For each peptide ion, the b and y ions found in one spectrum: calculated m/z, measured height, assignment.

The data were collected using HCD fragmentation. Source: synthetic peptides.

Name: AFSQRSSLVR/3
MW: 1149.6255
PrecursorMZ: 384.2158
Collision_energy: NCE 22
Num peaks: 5
175.119 1 y(1)+
219.113 5 b(2)+
423.251 4 y(7)++
466.767 100 y(8)++
540.301 18 y(9)++

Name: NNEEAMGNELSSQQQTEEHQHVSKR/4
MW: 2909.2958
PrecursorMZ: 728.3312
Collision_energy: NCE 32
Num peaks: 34
175.119 13 y(1)+
229.093 21 b(2)+
303.214 3 y(2)+
358.136 12 b(3)+
390.246 12 y(3)+
446.249 5 y(7)++
487.178 8 b(4)+
489.314 9 y(4)+
510.770 3 y(8)++
558.215 10 b(5)+
574.615 2 y(14)+++
575.292 5 y(9)++
625.815 15 y(10)++
626.373 10 y(5)+
641.321 2 y(16)+++
684.335 2 y(17)+++
689.256 5 b(6)+
689.845 11 y(11)++
741.356 1 y(19)+++
753.874 17 y(12)++
817.903 11 y(13)++
860.320 4 b(8)+
861.419 36 y(14)++
891.491 9 y(7)+
904.935 100 y(15)++
961.477 28 y(16)++
989.363 15 b(9)+
1020.533 5 y(8)+
1025.999 8 y(17)++
1083.020 5 y(18)++
1111.531 14 y(19)++
1149.576 3 y(9)+
1177.051 3 y(20)++
1250.624 5 y(10)+

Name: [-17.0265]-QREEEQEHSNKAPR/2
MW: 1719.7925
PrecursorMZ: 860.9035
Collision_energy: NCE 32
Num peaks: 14
175.119 46 y(1)+
268.140 32 b(2)+
272.172 87 y(2)+
343.209 59 y(3)+
526.226 52 b(4)+
655.268 61 b(5)+
672.379 33 y(6)+
725.321 63 b(12)++
809.438 100 y(7)+
912.369 75 b(7)+
1066.539 36 y(9)+
1195.581 39 y(10)+
1378.598 39 b(11)+
1449.635 35 b(12)+

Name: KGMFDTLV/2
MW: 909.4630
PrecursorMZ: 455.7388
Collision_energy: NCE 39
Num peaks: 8
118.086 100 y(1)+
186.124 13 b(2)+
231.170 14 y(2)+
317.164 24 b(3)+
464.233 38 b(4)+
579.260 51 b(5)+
680.307 35 b(6)+
793.391 7 b(7)+

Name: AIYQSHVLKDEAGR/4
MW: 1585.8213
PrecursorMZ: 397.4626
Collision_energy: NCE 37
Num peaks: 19
175.119 29 y(1)+
185.128 14 b(2)+
232.140 15 y(2)+
274.127 5 y(5)++
303.178 64 y(3)+
338.175 12 y(6)++
342.189 2 y(9)+++
394.717 4 y(7)++
432.220 97 y(4)+
512.780 20 y(9)++
547.247 93 y(5)+
556.296 15 y(10)++
620.326 2 y(11)++
675.342 63 y(6)+
701.857 2 y(12)++
788.426 100 y(7)+
887.495 55 y(8)+
1024.553 7 y(9)+
1111.585 3 y(10)+

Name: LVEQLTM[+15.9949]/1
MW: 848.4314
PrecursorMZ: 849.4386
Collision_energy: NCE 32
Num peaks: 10
166.053 52 y(1)+
213.160 61 b(2)+
267.101 100 y(2)+
342.202 40 b(3)+
380.185 30 y(3)+
470.261 64 b(4)+
508.244 11 y(4)+
583.345 26 b(5)+
637.286 4 y(5)+
684.393 6 b(6)+

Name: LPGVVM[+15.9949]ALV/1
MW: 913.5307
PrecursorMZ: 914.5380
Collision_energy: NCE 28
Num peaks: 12
211.144 7 b(2)+
268.166 7 b(3)+
302.207 1 y(3)+
367.234 29 b(4)+
449.243 10 y(4)+
466.302 47 b(5)+
548.311 8 y(5)+
613.338 38 b(6)+
684.375 100 b(7)+
704.401 2 y(7)+
797.459 74 b(8)+
801.454 35 y(8)+

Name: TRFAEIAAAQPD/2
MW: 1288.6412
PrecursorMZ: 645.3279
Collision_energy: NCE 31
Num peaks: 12
134.045 3 y(1)+
231.098 100 y(2)+
359.698 1 b(6)++
395.216 9 b(7)++
430.735 9 b(8)++
466.253 1 b(9)++
605.304 5 b(5)+
718.388 6 b(6)+
789.425 12 b(7)+
860.462 17 b(8)+
931.500 16 b(9)+
1059.558 58 b(10)+

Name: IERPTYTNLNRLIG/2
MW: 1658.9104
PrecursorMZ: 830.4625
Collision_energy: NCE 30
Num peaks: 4
399.235 100 b(3)+
679.862 50 b(11)++
709.399 100 y(12)++
1261.690 100 y(11)+

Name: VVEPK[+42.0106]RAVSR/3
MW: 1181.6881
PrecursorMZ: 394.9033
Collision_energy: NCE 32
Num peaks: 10
175.119 8 y(1)+
199.144 10 b(2)+
262.151 4 y(2)+
294.682 3 y(5)++
361.219 2 y(3)+
379.735 3 y(6)++
428.262 100 y(7)++
432.257 7 y(4)+
492.783 83 y(8)++
542.317 65 y(9)++

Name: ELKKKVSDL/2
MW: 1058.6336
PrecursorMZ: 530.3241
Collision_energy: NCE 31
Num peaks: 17
132.102 17 y(1)+
243.134 6 b(2)+
247.129 20 y(2)+
334.161 7 y(3)+
363.747 2 b(6)++
407.263 8 b(7)++
409.261 33 y(7)++
464.777 100 b(8)++
465.803 34 y(8)++
499.324 3 b(4)+
561.324 25 y(5)+
627.419 3 b(5)+
689.419 50 y(6)+
726.487 7 b(6)+
813.519 5 b(7)+
817.514 41 y(7)+
928.546 8 b(8)+

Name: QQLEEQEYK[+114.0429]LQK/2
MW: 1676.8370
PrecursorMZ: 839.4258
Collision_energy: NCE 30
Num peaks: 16
147.113 33 y(1)+
257.124 67 b(2)+
275.171 34 y(2)+
370.208 25 b(3)+
388.255 60 y(3)+
499.251 9 b(4)+
525.783 7 y(7)++
628.294 10 b(5)+
630.393 45 y(4)+
711.367 11 y(10)++
793.457 74 y(5)+
922.499 70 y(6)+
1050.558 71 y(7)+
1179.600 100 y(8)+
1308.643 78 y(9)+
1421.727 67 y(10)+